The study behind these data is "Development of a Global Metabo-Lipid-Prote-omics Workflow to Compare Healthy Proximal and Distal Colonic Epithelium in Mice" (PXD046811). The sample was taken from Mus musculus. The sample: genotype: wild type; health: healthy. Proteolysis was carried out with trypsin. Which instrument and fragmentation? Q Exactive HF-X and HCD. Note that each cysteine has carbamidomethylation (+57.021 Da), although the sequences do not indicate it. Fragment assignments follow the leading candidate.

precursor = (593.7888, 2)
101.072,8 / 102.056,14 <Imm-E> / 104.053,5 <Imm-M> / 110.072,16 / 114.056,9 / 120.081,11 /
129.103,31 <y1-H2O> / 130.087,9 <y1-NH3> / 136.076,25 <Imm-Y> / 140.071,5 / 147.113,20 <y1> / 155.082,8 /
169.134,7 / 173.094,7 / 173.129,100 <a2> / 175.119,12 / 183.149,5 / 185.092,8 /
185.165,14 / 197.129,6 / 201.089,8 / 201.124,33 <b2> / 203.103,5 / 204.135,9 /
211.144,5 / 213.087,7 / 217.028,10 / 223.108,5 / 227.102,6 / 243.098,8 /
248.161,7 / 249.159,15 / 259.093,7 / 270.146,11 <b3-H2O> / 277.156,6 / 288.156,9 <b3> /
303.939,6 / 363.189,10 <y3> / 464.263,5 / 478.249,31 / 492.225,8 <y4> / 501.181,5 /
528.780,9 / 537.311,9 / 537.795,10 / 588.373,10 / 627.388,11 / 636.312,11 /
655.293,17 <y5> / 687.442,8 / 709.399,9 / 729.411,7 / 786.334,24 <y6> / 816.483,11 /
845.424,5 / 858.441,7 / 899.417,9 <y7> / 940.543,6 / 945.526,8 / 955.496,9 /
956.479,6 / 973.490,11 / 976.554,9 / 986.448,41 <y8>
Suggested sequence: SLSLMYESEK - near certain, 99%
Molecular formula: C51H83N11O19S; Bond coverage: 7 of 9; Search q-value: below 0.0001; Protein match: Synaptosomal-associated protein 29 (Snap29, Q9ERB0); Location: 63-72; Taxon: Mus musculus; Precursor neutral mass: 1185.563 Da